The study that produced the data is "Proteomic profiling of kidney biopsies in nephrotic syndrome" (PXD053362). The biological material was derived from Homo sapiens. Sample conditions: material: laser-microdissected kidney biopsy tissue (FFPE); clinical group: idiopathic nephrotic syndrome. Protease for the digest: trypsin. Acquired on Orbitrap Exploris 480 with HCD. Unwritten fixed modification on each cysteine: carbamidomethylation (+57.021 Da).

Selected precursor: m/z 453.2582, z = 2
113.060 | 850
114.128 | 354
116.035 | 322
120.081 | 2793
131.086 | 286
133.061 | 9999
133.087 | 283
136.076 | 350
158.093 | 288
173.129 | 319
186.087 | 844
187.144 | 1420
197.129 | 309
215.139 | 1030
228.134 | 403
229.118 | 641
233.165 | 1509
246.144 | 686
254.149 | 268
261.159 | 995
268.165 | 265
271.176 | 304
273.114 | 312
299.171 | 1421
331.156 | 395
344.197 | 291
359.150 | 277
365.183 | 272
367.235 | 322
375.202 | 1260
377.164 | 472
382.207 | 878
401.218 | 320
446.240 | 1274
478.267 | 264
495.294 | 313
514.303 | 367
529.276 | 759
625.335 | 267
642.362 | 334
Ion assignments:
m/z 133.061: y1
m/z 246.144: y2
m/z 261.159: b2
m/z 375.202: b3
m/z 446.240: b4
m/z 116.035: y1-NH3
m/z 228.134: y2-H2O
m/z 229.118: y2-NH3
m/z 642.362: b6-H2O
m/z 233.165: a2
m/z 158.093: internal NA-CO
m/z 186.087: internal NA
m/z 187.144: internal LT-CO
m/z 197.129: internal LT-H2O
m/z 215.139: internal LT
m/z 299.171: internal LNA
m/z 120.081: imm. F
Best match: FLNALTLN (confident, 98%)
PTMs: none | Molecular formula: C42H68N10O12 | Monoisotopic mass: 904.5018 Da | Error: +0.0 ppm | Share of listed intensity explained: 74% | From protein: 3-hydroxyisobutyryl-CoA hydrolase, mitochondrial (HIBCH, Q6NVY1) | Residues: 56-63 | Cleavage: one end was not made by the enzyme